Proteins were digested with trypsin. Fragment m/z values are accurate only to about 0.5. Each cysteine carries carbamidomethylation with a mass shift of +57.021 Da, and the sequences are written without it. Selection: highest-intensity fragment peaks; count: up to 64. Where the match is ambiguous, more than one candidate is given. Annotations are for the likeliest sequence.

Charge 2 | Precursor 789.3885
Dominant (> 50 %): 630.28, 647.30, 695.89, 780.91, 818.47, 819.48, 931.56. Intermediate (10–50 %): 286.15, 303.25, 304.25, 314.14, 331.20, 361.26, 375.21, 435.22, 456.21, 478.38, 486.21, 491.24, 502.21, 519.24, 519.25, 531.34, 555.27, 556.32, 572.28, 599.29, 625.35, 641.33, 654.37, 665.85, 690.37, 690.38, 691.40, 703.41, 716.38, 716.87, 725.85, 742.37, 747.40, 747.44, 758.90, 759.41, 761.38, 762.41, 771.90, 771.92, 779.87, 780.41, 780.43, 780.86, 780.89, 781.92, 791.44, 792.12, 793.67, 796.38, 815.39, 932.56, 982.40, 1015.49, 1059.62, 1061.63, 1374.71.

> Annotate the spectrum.
y2+ = 303.25, y6+ = 747.44, y7+ = 818.47, y8+ = 931.56, y9+ = 1059.62, b3+ = 304.25, b5+ = 519.24, b6+ = 647.30, b13++ = 716.38, b3-H2O+ = 286.15, b5-NH3+ = 502.21, b6-NH3+ = 630.28, b7-H2O+ = 742.37, b10-H2O+ = 1015.49, a5+ = 491.24, prec-H2O++ = 780.41, y8+ M+1 = 932.56

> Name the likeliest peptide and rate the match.
TSDNTQLASDELRK
Confidence in the match: 99%

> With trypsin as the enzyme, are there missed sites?
Cleavage did not occur after R13; the total is 1.